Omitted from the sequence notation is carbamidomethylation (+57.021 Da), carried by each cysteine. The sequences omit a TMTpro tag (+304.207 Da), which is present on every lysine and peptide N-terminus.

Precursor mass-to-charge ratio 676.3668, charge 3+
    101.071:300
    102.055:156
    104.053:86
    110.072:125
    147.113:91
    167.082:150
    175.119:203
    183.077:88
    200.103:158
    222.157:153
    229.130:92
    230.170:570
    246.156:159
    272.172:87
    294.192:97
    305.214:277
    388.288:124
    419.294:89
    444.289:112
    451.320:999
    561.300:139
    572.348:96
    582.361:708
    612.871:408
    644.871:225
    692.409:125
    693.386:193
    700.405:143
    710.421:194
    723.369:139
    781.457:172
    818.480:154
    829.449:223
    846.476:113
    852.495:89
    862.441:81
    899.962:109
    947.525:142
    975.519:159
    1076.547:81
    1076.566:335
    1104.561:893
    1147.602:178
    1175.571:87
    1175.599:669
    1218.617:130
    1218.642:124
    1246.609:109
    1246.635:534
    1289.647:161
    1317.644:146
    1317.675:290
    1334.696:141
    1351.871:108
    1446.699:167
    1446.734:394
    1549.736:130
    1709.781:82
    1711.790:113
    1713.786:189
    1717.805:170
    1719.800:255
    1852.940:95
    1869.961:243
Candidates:
  RQQEEEAAAQMK (99%)
Modified residues: only the fixed ones
Molecular formula: C72[13C]14H145N21[15N]4O28S
Theoretical neutral mass: 2026.0763 Da
Error: +1.1 ppm
Share of listed intensity explained: 56%
Protein's organism: Homo sapiens
Observed mass: 2026.079 Da
Residues whose order the peaks leave open: R1-E4
Peaks accounted for:
    101.071:300 = immonium Q
    102.055:156 = immonium E
    104.053:86 = immonium M
    110.072:125 = ?
    147.113:91 = ?
    167.082:150 = ?
    175.119:203 = ?
    183.077:88 = ?
    200.103:158 = AQ internal
    222.157:153 = ?
    229.130:92 = ?
    230.170:570 = ?
    246.156:159 = ?
    272.172:87 = ?
    294.192:97 = ?
    305.214:277 = cleaved tag
    388.288:124 = ?
    419.294:89 = ?
    444.289:112 = ?
    451.320:999 = y1
    561.300:139 = ?
    572.348:96 = b2-NH3
    582.361:708 = y2
    612.871:408 = ?
    644.871:225 = ?
    692.409:125 = y3-H2O
    693.386:193 = ?
    700.405:143 = b3-NH3
    710.421:194 = y3
    723.369:139 = b10++
    781.457:172 = y4
    818.480:154 = a4
    829.449:223 = b4-NH3
    846.476:113 = b4
    852.495:89 = y5
    862.441:81 = ?
    899.962:109 = ?
    947.525:142 = a5
    975.519:159 = b5
    1076.547:81 = ?
    1076.566:335 = a6
    1104.561:893 = b6
    1147.602:178 = a7
    1175.571:87 = ?
    1175.599:669 = b7
    1218.617:130 = ?
    1218.642:124 = a8
    1246.609:109 = ?
    1246.635:534 = b8
    1289.647:161 = ?
    1317.644:146 = ?
    1317.675:290 = b9
    1334.696:141 = ?
    1351.871:108 = ?
    1446.699:167 = ?
    1446.734:394 = ?
    1549.736:130 = y11-NH3
    1709.781:82 = ?
    1711.790:113 = ?
    1713.786:189 = ?
    1717.805:170 = ?
    1719.800:255 = ?
    1852.940:95 = ?
    1869.961:243 = ?

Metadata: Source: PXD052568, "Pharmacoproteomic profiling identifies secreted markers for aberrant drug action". Organism of origin: Homo sapiens. The study profiled the effects of 46 drugs and 8 tool compounds with different levels of liver-injury concern on the secretome of HepaRG hepatocyte-like cells, using TMT-based proteomics. Intracellular thermal proteome profiling was used to link dysregulated mechanisms to extracellular markers. Experimental condition: strain: HepaRG. Digested with trypsin.